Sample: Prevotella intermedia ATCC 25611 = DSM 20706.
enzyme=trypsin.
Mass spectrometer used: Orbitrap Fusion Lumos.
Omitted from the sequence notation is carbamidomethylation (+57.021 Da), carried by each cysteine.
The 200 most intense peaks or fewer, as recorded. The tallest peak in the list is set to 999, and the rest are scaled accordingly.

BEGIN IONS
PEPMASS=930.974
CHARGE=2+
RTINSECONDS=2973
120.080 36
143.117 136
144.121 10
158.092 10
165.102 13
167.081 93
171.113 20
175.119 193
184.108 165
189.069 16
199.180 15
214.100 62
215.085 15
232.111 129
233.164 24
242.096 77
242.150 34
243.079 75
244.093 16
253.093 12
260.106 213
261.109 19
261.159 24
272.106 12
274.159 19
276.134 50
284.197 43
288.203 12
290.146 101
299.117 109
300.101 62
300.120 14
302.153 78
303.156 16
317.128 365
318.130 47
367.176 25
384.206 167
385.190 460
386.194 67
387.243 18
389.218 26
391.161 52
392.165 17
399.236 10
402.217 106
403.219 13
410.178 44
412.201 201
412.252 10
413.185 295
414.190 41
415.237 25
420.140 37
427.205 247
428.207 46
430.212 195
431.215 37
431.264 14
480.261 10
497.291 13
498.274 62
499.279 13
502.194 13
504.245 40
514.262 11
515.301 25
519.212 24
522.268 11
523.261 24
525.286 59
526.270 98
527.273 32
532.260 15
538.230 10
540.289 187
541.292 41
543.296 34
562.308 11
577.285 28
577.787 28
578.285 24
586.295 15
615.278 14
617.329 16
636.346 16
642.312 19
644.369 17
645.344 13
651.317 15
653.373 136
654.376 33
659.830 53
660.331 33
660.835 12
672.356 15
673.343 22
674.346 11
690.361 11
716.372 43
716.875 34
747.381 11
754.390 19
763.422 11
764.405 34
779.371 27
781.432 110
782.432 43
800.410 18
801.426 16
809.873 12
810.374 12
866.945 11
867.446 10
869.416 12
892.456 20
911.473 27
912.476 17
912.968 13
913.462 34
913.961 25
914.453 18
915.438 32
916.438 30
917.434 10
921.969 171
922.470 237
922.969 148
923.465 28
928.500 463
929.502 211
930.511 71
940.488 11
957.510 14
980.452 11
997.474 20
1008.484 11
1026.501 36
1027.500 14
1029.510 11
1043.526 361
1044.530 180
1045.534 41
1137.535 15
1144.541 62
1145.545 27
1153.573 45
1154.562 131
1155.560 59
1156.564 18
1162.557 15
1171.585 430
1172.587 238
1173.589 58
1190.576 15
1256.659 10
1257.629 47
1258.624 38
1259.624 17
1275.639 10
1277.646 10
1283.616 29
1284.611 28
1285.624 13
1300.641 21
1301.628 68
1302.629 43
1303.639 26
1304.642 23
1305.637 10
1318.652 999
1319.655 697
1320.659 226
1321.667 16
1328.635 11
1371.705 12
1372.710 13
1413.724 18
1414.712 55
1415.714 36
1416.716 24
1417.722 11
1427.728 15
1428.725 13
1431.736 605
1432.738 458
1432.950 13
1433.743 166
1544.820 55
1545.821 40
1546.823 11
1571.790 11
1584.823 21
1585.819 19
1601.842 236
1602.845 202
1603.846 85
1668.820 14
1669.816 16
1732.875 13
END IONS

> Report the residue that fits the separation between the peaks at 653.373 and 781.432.
Observed difference: 128.059. Matching residue: glutamine (Q). Residue mass: 128.059.

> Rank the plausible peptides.
  QMGIIFQDFQLLHDR | very high

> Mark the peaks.
- F immonium, 120.080
- int GI-CO, 143.117
- int GI-CO isotope, 144.121
- y_1-NH3, 158.092
- int GI, 171.113
- y_1, 175.119
- int MG, 189.069
- a_2, 232.111
- int IF-CO, 233.164
- b_2-H2O, 242.096
- int QL, 242.150
- b_2-NH3, 243.079
- int QD, 244.093
- int HD, 253.093
- b_2, 260.106
- b_2 isotope, 261.109
- int IF, 261.159
- int FQ, 276.134
- int GII, 284.197
- y_2, 290.146
- b_3-H2O, 299.117
- b_3-NH3, 300.101
- b_3-H2O isotope, 300.120
- int MGI, 302.153
- int MGI isotope, 303.156
- b_3, 317.128
- b_3 isotope, 318.130
- int IFQ, 389.218
- int FQD, 391.161
- int FQD isotope, 392.165
- a_4, 402.217
- a_4 isotope, 403.219
- y_3-NH3, 410.178
- b_4-H2O, 412.201
- b_4-NH3, 413.185
- b_4-NH3 isotope, 414.190
- int MGII, 415.237
- y_3, 427.205
- y_3 isotope, 428.207
- b_4, 430.212
- b_4 isotope, 431.215
- int GIIF, 431.264
- int IFQD, 504.245
- a_5, 515.301
- y_8 2+, 522.268
- y_4-NH3, 523.261
- b_5-H2O, 525.286
- b_5-NH3, 526.270
- b_5-NH3 isotope, 527.273
- int FQDF, 538.230
- y_4, 540.289
- y_4 isotope, 541.292
- b_5, 543.296
- y_9-H2O 2+, 577.285
- y_9-H2O 2+ isotope, 577.787
- y_9-H2O 2+ 2nd isotope, 578.285
- y_9 2+, 586.295
- y_5-NH3, 636.346
- y_10-NH3 2+, 651.317
- y_5, 653.373
- y_5 isotope, 654.376
- y_10 2+, 659.830
- y_10 2+ isotope, 660.331
- y_10 2+ 2nd isotope, 660.835
- b_6-H2O, 672.356
- b_6-NH3, 673.343
- b_6-NH3 isotope, 674.346
- b_6, 690.361
- y_11 2+, 716.372
- y_11 2+ isotope, 716.875
- y_6-H2O, 763.422
- y_6-NH3, 764.405
- y_6, 781.432
- y_6 isotope, 782.432
- b_7-H2O, 800.410
- y_13 2+, 801.426
- y_14 2+, 866.945
- y_14 2+ isotope, 867.446
- y_7-NH3, 911.473
- y_7-NH3 isotope, 912.476
- b_8-H2O, 915.438
- b_8-H2O isotope, 916.438
- b_8-H2O 2nd isotope, 917.434
- precursor-H2O 2+, 921.969
- precursor-NH3 2+, 922.470
- precursor-NH3 2+ isotope, 922.969
- precursor-NH3 2+ 2nd isotope, 923.465
- y_7, 928.500
- y_7 isotope, 929.502
- y_7 2nd isotope, 930.511
- y_8-NH3, 1026.501
- y_8-NH3 isotope, 1027.500
- y_8, 1043.526
- y_8 isotope, 1044.530
- y_8 2nd isotope, 1045.534
- y_9-H2O, 1153.573
- y_9-NH3, 1154.562
- y_9-NH3 isotope, 1155.560
- y_9-NH3 2nd isotope, 1156.564
- y_9, 1171.585
- y_9 isotope, 1172.587
- y_9 2nd isotope, 1173.589
- b_10-H2O, 1190.576
- y_10-H2O, 1300.641
- y_10-NH3, 1301.628
- y_10-NH3 isotope, 1302.629
- y_10-NH3 2nd isotope, 1303.639
- y_10-NH3 3rd isotope, 1304.642
- y_10, 1318.652
- y_10 isotope, 1319.655
- y_10 2nd isotope, 1320.659
- y_10 3rd isotope, 1321.667
- y_11-H2O, 1413.724
- y_11-NH3, 1414.712
- y_11-NH3 isotope, 1415.714
- y_11-NH3 2nd isotope, 1416.716
- y_11-NH3 3rd isotope, 1417.722
- y_11, 1431.736
- y_11 isotope, 1432.738
- y_11 2nd isotope, 1433.743
- y_12, 1544.820
- y_12 isotope, 1545.821
- y_12 2nd isotope, 1546.823
- b_13, 1571.790
- y_13-NH3, 1584.823
- y_13-NH3 isotope, 1585.819
- y_13, 1601.842
- y_13 isotope, 1602.845
- y_13 2nd isotope, 1603.846
- b_14-H2O, 1668.820
- b_14-NH3, 1669.816
- y_14, 1732.875

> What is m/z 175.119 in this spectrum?
Peak at m/z 175.119, assigned y_1: the last residue (R), charge 1+.

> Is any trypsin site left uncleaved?
Count: 0.

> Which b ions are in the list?
b2, b3, b4, b5, b6 and b13.

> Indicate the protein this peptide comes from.
Phosphonate ABC transporter ATP-binding protein (CLI71_02560, A0A2A6EJM5), residues 83 to 97; it is shared, with other genes numbering 4.